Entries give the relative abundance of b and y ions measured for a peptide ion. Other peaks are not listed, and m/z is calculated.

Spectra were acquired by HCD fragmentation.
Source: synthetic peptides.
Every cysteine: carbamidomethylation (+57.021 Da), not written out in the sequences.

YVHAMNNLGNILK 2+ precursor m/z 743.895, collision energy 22
147.113:7 = y1
260.197:6 = y2
263.139:9 = b2
400.198:22 = b3
471.235:13 = b4
544.345:5 = y5
557.759:2 = b10 2+
602.276:4 = b5
612.830:100 = y11 2+
614.301:7 = b11 2+
662.364:7 = y12 2+
670.843:2 = b12 2+
885.515:8 = y8
943.445:4 = b8
1016.556:17 = y9
1087.593:23 = y10
1114.510:5 = b10
1224.652:5 = y11
1227.594:6 = b11
1340.678:4 = b12

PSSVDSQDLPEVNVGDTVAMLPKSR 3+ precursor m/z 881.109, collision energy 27
175.119:5 = y1
185.092:12 = b2
244.153:1 = y4 2+
262.151:6 = y2
272.124:13 = b3
300.695:2 = y5 2+
366.215:6 = y6 2+
371.193:14 = b4
390.246:2 = y3
401.734:13 = y7 2+
451.268:8 = y8 2+
486.219:36 = b5
487.299:88 = y4
501.792:11 = y9 2+
559.305:4 = y10 2+
573.251:6 = b6
587.816:15 = y11 2+
600.383:33 = y5
637.350:12 = y12 2+
694.372:15 = y13 2+
701.310:12 = b7
731.423:38 = y6
743.906:11 = y14 2+
802.460:92 = y7
808.427:3 = y15 2+
816.337:39 = b8
856.954:100 = y16 2+
901.529:29 = y8
913.496:23 = y17 2+
929.421:83 = b9
971.009:15 = y18 2+
1002.576:24 = y9
1035.038:7 = y19 2+
1078.554:17 = y20 2+
1117.603:15 = y10
1136.068:19 = y21 2+
1155.516:24 = b11
1174.625:83 = y11
1185.602:6 = y22 2+
1229.118:9 = y23 2+
1234.105:1 = b24 2+
1254.585:17 = b12
1272.634:7 = y24 2+
1273.693:14 = y12
1368.628:13 = b13
1387.736:17 = y13
1467.696:6 = b14
1486.805:3 = y14
1524.718:2 = b15
1615.847:1 = y15
1639.745:2 = b16
1712.900:9 = y16
1740.792:2 = b17

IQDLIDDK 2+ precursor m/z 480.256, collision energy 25
147.113:3 = y1
242.150:33 = b2
262.140:19 = y2
302.171:1 = y5 2+
357.177:11 = b3
377.167:13 = y3
423.714:8 = y7 2+
470.261:5 = b4
490.251:10 = y4
583.345:1 = b5
603.335:12 = y5
698.372:2 = b6
718.362:100 = y6
813.399:1 = b7
846.420:30 = y7

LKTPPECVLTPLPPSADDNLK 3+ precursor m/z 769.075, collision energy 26
147.113:2 = y1
242.186:5 = b2
343.234:2 = b3
374.240:1 = y3
413.710:1 = b7 2+
430.211:6 = y8 2+
440.287:1 = b4
463.244:2 = b8 2+
478.738:100 = y9 2+
489.267:1 = y4
519.786:2 = b9 2+
570.310:4 = b10 2+
583.806:3 = y11 2+
604.294:1 = y5
618.836:4 = b11 2+
634.330:2 = y12 2+
666.382:2 = b6
675.331:1 = y6
675.378:3 = b12 2+
723.905:2 = b13 2+
762.363:3 = y7
826.413:1 = b7
859.416:18 = y8
925.481:3 = b8
956.468:45 = y9
981.996:2 = y18 2+
1023.514:1 = b19 2+
1032.520:1 = y19 2+
1038.565:4 = b9
1069.552:2 = y10
1096.567:1 = y20 2+
1139.613:10 = b10
1166.605:12 = y11
1236.666:1 = b11
1267.653:2 = y12
1349.750:15 = b12

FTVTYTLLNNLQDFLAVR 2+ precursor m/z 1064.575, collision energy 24
175.119:50 = y1
274.187:31 = y2
345.224:57 = y3
449.239:14 = b4
458.309:26 = y4
605.377:18 = y5
612.303:10 = b5
713.350:11 = b6
720.404:34 = y6
826.435:12 = b7
840.459:4 = y14 2+
848.462:41 = y7
890.983:12 = y15 2+
939.519:13 = b8
940.517:10 = y16 2+
961.547:27 = y8
1053.562:5 = b9
1075.589:41 = y9
1167.604:9 = b10
1189.632:100 = y10
1280.688:5 = b11
1302.716:73 = y11
1415.801:26 = y12
1516.848:29 = y13
1679.911:4 = y14